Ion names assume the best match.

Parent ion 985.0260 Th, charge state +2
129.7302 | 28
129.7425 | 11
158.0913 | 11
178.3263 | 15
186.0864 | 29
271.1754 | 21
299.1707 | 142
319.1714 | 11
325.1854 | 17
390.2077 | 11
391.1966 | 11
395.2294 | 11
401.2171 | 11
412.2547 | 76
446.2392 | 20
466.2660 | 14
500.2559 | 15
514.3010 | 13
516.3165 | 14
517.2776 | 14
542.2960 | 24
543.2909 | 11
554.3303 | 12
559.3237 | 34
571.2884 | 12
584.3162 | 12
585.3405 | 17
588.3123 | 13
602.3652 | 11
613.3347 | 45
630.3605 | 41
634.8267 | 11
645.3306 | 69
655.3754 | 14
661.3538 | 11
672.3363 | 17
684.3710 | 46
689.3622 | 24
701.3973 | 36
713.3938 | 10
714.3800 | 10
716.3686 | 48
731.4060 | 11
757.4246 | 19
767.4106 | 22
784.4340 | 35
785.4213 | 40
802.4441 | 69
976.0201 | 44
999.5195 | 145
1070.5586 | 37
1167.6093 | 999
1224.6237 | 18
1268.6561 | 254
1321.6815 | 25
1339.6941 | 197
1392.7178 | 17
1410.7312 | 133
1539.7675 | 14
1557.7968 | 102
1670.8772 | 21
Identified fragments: 319.1714 = y(3); 390.2077 = y(4); 645.3306 = y(7); 716.3686 = y(8); 999.5195 = y(11); 1070.5586 = y(12); 1167.6093 = y(13); 1268.6561 = y(14); 634.8267 = y(14) 2+; 1339.6941 = y(15); 1410.7312 = y(16); 1557.7968 = y(17); 1670.8772 = y(18); 186.0864 = b(2); 299.1707 = b(3); 412.2547 = b(4); 559.3237 = b(5); 630.3605 = b(6); 701.3973 = b(7); 802.4441 = b(8); 1321.6815 = y(15)-H2O; 1392.7178 = y(16)-H2O; 395.2294 = b(4)-NH3; 542.2960 = b(5)-NH3; 613.3347 = b(6)-NH3; 684.3710 = b(7)-NH3; 784.4340 = b(8)-H2O; 785.4213 = b(8)-NH3; 158.0913 = a(2); 271.1754 = a(3); 602.3652 = a(6); 976.0201 = precursor-H2O 2+; 391.1966 = int. FAAT
Match: NALLFAATPAPSVAPSAAGSR [very high, 99%]
Modifications: none; Elemental formula: C87H141N25O27; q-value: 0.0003; Observed mass: 1968.037 Da

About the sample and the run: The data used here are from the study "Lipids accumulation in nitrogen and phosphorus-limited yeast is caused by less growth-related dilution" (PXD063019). The study's record names Yarrowia lipolytica and Rhodotorula toruloides. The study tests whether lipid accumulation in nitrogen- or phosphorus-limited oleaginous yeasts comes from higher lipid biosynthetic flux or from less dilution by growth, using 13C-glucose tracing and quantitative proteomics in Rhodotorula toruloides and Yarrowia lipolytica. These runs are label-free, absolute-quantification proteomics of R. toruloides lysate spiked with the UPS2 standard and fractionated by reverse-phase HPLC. Experimental condition: strain: IFO0880; material: cells; method: label-free data-dependent acquisition, Orbitrap Fusion Lumos. Cleaved with trypsin. Fragmentation used: HCD.